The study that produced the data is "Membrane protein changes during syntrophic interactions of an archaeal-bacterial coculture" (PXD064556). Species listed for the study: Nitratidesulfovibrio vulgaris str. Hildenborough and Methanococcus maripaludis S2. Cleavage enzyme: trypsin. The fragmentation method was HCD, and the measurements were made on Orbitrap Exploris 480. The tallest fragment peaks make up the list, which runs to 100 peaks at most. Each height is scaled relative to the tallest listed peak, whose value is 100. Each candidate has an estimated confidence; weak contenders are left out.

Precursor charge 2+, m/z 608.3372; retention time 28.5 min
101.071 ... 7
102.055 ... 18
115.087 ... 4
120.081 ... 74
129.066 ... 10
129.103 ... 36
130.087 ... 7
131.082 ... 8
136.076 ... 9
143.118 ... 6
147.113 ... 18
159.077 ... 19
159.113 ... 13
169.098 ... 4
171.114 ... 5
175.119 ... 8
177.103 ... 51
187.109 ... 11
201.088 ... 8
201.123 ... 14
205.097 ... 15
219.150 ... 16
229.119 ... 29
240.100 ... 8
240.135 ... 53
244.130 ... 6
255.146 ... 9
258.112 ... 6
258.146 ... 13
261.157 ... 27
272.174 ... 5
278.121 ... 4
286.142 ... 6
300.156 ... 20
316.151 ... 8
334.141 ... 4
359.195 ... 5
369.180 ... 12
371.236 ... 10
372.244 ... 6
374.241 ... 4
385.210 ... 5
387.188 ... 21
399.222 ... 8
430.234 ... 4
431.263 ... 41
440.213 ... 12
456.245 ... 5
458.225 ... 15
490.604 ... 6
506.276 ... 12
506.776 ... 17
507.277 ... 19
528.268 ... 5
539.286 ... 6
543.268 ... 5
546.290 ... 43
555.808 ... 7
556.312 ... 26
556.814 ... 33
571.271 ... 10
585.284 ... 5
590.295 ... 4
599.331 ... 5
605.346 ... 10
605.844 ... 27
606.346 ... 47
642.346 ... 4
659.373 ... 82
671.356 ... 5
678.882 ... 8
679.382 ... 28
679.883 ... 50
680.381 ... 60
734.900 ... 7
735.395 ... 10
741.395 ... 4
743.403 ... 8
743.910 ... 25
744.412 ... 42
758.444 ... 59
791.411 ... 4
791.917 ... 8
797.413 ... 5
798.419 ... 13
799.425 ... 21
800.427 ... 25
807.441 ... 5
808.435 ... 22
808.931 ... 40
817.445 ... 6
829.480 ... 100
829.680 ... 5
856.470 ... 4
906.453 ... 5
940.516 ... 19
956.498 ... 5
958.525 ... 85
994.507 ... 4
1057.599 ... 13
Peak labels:
  147.113 y1
  261.157 y2
  374.241 y3
  431.263 y4
  546.290 y5
  659.373 y6
  758.444 y7
  829.480 y8
  958.525 y9
  1057.599 y10
  159.077 b2
  258.146 b3
  387.188 b4
  458.225 b5
  129.103 y1-H2O
  130.087 y1-NH3
  244.130 y2-NH3
  642.346 y6-NH3
  940.516 y9-H2O
  240.135 b3-H2O
  369.180 b4-H2O
  440.213 b5-H2O
  539.286 b6-H2O
  131.082 a2
  359.195 a4
  430.234 a5
  599.331 parent-H2O++
  286.142 internal-IDG
  300.156 internal-VEA
  316.151 internal-SVE
  385.210 internal-VIDG
  399.222 internal-VEAV
  102.055 immonium E
Match: ASVEAVIDGINK
Confidence in the match: almost certain, 99%
Runners-up: none in contention
Molecular formula: C52H90N14O19; Calculated monoisotopic mass: 1214.6507 Da; Precursor error: +7.5 ppm; Matched intensity: 44%; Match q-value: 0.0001; Protein: 2-isopropylmalate synthase (leuA, Q6LYC8); Taxon: Methanococcus maripaludis; Order taken from the database: A1-S2